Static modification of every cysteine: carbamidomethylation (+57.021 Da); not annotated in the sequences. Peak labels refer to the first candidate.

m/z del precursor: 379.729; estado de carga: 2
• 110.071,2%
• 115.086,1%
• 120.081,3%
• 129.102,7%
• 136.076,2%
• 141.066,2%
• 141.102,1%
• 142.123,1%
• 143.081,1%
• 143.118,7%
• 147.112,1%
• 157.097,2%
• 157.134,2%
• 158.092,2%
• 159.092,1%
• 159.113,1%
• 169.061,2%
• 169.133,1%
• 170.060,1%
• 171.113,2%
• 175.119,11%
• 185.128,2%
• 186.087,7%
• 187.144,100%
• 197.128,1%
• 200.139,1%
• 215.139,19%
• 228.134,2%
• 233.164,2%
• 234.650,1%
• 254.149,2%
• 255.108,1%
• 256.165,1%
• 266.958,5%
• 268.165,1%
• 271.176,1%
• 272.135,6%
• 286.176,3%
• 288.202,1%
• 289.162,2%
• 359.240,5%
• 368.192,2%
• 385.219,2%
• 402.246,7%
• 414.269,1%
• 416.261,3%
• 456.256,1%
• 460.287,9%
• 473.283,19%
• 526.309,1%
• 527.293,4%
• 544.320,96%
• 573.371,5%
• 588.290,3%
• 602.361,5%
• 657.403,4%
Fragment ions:
175.119: y1
289.162: y2
402.246: y3
473.283: y4
544.320: y5
657.403: y6
215.139: b2
286.176: b3
158.092: y1-NH3
272.135: y2-NH3
385.219: y3-NH3
456.256: y4-NH3
527.293: y5-NH3
197.128: b2-H2O
268.165: b3-H2O
187.144: a2
115.086: internal AA-CO
143.081: internal AA
157.134: internal LA-CO
185.128: internal LA
200.139: internal LN-CO
228.134: internal LN
256.165: internal LAA
Putative peptide: TLAALNR, firm
Modifications: none; Molecular formula: C32H59N11O10; Monoisotopic mass: 757.4446 Da; Bonds covered: 6 of 6; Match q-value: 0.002; Source protein: Ser thr protein phosphatase (A0A0F7SMR3); Precursor neutral mass: 757.443 Da; Order not shown by the fragments: none

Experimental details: This one is from Phaffia rhodozyma. Sample conditions: strain: CBS 6938; material: cells; time: 12 h culture; extract: K-ε-GG ubiquitin remnant peptide enrichment. Protease used: trypsin. Spectra from Q Exactive HF-X, fragmentation method HCD.